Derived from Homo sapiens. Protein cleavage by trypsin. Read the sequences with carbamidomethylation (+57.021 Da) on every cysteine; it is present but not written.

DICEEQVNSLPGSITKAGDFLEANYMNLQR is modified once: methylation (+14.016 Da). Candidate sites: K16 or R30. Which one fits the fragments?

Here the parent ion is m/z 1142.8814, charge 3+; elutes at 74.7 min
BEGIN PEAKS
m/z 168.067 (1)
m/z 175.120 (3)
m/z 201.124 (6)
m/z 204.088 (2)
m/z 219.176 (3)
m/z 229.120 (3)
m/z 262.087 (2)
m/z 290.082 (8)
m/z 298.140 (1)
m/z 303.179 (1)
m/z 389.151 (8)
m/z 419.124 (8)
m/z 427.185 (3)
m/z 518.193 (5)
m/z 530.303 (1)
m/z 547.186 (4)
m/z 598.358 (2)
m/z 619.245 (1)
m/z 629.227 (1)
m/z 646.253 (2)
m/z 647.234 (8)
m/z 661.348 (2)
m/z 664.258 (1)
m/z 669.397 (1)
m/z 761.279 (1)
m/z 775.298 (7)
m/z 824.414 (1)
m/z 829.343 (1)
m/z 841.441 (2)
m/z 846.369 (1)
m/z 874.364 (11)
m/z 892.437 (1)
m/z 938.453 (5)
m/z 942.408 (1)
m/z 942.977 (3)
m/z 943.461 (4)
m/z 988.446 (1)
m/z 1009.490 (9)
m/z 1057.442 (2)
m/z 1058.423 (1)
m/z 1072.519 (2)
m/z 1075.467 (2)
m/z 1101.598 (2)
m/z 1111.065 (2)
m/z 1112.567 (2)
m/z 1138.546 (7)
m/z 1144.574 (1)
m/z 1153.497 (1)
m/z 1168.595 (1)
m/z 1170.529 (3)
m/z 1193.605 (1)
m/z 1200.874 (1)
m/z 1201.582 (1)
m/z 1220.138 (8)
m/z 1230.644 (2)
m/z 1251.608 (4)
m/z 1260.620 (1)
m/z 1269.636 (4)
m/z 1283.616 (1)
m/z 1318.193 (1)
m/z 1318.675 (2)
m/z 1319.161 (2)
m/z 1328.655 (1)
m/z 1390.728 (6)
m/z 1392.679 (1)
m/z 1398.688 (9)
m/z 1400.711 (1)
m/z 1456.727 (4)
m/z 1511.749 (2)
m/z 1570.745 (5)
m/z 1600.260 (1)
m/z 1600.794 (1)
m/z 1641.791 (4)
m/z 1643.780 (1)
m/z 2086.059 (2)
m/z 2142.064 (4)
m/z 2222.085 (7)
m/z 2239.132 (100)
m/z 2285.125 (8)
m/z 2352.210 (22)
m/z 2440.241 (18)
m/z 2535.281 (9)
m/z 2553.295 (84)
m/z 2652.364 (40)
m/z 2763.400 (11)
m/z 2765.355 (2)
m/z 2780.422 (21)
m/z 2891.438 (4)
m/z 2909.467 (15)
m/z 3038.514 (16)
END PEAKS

On the basis of y8 at 1009.490, y9 at 1138.546 and y11 at 1398.688, the site that fits is K16, not R30. The modification is placed on K16, which gives DICEEQVNSLPGSITK[Methyl]AGDFLEANYMNLQR.

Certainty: 90%
Fragment matches: y1 = 175.12 | a2 = 201.12 | b2 = 229.12 | internal CE-CO = 262.09 | internal CE = 290.08 | y2 = 303.18 | b3 = 389.15 | internal CEE = 419.12 | b4 = 518.19 | y4 = 530.30 | internal CEEQ = 547.19 | internal PGSITK[Methyl] = 598.36 | a5 = 619.25 | b5-H2O = 629.23 | b5 = 647.23 | y5 = 661.35 | b6 = 775.30 | y6 = 824.41 | a7 = 846.37 | b7 = 874.36 | y15++ = 892.44 | y7 = 938.45 | y16++ = 942.98 | y8 = 1009.49 | b9-H2O = 1057.44 | b9-NH3 = 1058.42 | y20-H2O++ = 1111.07 | y9 = 1138.55 | b10-H2O = 1170.53 | y22++ = 1220.14 | y10 = 1251.61 | y24-NH3++ = 1318.19 | y25++ = 1390.73 | y11 = 1398.69 | y13 = 1570.75 | y14 = 1641.79 | b15 = 1643.78 | y19 = 2142.06 | y20-NH3 = 2222.09 | y20 = 2239.13 | y21 = 2352.21 | y23-H2O = 2535.28 | y23 = 2553.30 | y24 = 2652.36 | y25-NH3 = 2763.40 | y25 = 2780.42 | y26-H2O = 2891.44 | y26 = 2909.47 | y27 = 3038.51